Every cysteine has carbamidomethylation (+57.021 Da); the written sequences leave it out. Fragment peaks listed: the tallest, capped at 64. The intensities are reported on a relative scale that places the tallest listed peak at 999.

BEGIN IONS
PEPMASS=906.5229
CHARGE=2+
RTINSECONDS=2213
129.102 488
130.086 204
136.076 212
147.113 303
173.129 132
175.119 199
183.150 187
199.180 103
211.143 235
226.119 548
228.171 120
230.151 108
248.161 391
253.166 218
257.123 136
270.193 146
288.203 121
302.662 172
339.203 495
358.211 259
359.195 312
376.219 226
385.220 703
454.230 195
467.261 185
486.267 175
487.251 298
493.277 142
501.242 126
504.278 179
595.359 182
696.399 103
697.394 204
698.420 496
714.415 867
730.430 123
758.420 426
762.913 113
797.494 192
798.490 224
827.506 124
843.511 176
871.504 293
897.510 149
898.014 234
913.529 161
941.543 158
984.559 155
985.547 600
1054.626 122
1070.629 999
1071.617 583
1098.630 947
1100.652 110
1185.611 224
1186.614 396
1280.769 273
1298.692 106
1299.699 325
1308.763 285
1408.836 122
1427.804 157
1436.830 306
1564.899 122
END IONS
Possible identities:
#1 LRDPLYINLPLQQTK	secure, 99%
Mods: none; Theoretical neutral mass: 1811.0305 Da; Explained intensity: 71%; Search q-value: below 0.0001; Source protein: Calcium uniporter protein (A0A068Y265); Location: 298-312; Organism: Echinococcus multilocularis; Precursor neutral mass: 1811.031 Da; Residues whose order the peaks leave open: L1-R2, P4-L5, P10-L11
Peak annotations: {"1070.629": "a9+", "1098.630": "b9+", "714.415": "y6+", "385.220": "b3+", "985.547": "b8+", "339.203": "PLQ internal", "129.102": "y1-H2O+", "758.420": "b6+", "248.161": "y2+", "359.195": "y3-NH3+", "1436.830": "b12+", "147.113": "y1+", "487.251": "y4-NH3+", "871.504": "b7+", "1308.763": "b11+", "1280.769": "a11+", "358.211": "y3-H2O+", "211.143": "PL internal", "898.014": "precursor-NH3++", "376.219": "y3+", "253.166": "b2-NH3+", "136.076": "immonium Y", "697.394": "y6-NH3+", "130.086": "y1-NH3+", "183.150": "PL-CO internal", "467.261": "PLQQ internal", "595.359": "b5+", "504.278": "y4+", "843.511": "a7+", "486.267": "y4-H2O+", "941.543": "y8+", "897.510": "precursor-H2O++", "270.193": "b2+", "493.277": "b8++", "257.123": "QQ internal", "827.506": "y7+", "1564.899": "b13+", "1054.626": "y9+", "1408.836": "a12+", "230.151": "y2-H2O+", "696.399": "y6-H2O+"}
Probable second peptide in the scan: LSSPQLDSADVPIEALR (2+, m/z 905.98): y1+ 175.119, y2+ 288.203, y6+ 698.420, y7+ 797.494, y11+ 1185.611, y12+ 1298.692

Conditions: Sample organism: Echinococcus multilocularis. The sample: material: metacestode vesicle tissue; method: nanoLC C18, Q Exactive, data-dependent label-free. Protease used: trypsin. Fragmentation was done with HCD.